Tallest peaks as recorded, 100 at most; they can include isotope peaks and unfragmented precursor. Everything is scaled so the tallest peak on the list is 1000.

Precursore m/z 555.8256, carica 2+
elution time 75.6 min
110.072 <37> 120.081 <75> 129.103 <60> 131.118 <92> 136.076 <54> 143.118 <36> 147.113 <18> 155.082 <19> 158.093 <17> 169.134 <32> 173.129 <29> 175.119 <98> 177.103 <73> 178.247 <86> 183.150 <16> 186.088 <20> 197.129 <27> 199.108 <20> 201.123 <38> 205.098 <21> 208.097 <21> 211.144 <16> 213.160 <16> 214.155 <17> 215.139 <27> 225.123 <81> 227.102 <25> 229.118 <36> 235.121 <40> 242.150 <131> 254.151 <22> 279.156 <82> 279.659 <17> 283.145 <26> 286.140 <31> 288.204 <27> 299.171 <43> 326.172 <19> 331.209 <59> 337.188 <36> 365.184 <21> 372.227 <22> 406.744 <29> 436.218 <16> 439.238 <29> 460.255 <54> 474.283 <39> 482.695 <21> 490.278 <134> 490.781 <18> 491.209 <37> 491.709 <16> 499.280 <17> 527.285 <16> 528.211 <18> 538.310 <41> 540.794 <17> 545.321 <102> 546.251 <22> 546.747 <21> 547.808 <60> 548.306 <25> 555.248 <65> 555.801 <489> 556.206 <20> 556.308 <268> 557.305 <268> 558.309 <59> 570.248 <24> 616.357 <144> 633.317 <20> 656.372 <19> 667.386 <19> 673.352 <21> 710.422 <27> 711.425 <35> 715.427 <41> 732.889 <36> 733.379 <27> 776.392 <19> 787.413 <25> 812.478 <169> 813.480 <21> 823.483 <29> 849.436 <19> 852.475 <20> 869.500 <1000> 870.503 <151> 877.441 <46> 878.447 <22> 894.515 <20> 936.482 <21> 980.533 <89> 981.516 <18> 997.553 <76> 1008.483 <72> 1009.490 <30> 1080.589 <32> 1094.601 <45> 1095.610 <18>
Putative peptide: IQGPVAAWLR - 99%
Modified residues: none; Chemical formula: C52H83N15O12; Intensity explained: 41%; Bonds covered: 9 of 9; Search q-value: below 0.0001; Source protein: Carbonic anhydrase (Moth_1227, Q2RJ48); Order not fixed by the main ion series: none
Explained peaks:
m/z 155.082: GP internal
m/z 158.093: y1-NH3
m/z 169.134: PV-CO internal
m/z 175.119: y1
m/z 186.088: QG internal
m/z 197.129: PV internal
m/z 214.155: a2
m/z 225.123: b2-NH3
m/z 242.150: b2
m/z 254.151: GPV internal
m/z 288.204: y2
m/z 299.171: b3
m/z 406.744: y7^2
m/z 474.283: y3
m/z 499.280: y9^2
m/z 545.321: y4
m/z 616.357: y5
m/z 715.427: y6
m/z 812.478: y7
m/z 813.480: y7+i
m/z 852.475: y8-NH3
m/z 869.500: y8
m/z 870.503: y8+i
m/z 980.533: y9-NH3
m/z 997.553: y9

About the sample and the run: The sample is from Moorella thermoacetica ATCC 39073. Sample details: strain: ATCC 39073. The protease here was trypsin. Peptides were fragmented with HCD and the spectra were recorded on Orbitrap Fusion Lumos.